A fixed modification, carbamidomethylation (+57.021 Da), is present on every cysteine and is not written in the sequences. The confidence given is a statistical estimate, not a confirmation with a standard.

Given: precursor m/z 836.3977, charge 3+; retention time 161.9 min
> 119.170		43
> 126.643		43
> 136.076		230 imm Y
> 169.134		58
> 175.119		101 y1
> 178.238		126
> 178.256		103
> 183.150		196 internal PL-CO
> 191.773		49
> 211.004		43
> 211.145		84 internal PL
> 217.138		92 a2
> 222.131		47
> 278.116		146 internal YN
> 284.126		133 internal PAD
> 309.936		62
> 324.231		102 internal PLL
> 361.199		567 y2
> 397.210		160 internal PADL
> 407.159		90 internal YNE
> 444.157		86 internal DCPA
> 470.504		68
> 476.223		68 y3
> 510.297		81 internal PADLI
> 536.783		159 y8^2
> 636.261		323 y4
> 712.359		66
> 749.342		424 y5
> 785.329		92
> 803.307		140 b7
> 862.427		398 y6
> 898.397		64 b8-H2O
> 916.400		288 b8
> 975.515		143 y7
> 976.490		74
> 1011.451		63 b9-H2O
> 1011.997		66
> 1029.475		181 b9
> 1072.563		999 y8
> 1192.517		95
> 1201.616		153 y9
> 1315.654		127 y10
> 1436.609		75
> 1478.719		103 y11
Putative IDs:
1. IMDCPADLIYNEPLLICDWR: firm
Chemical formula: C111H171N27O33S3
Theoretical neutral mass: 2506.1695 Da
Backbone bonds with an ion: 13 of 19
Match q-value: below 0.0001
Protein: Chondroitin proteoglycan-2 (cpg-2, P41996)
Protein positions: 51-70
Measured neutral mass: 2506.171 Da
Stretches of unproven order: I1-D7

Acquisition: The sample originates from Caenorhabditis elegans. About 1,500 worms per replicate were lysed with SDS/guanidinium buffer, sonicated with glass beads, reduced, alkylated and digested by SP3. Label-free DDA HCD nanoLC-MS/MS used a 2 h gradient on a 50 cm C18 column with an Orbitrap Fusion Lumos. Sample conditions: material: whole body; genotype: wild type; treatment: Escherichia coli OP50 (control); time: 12 h post L4 (young adult); medium: peptone-free medium plates. Enzyme used for proteolysis: trypsin. Mass spectrometer Orbitrap Fusion Lumos, fragmentation HCD.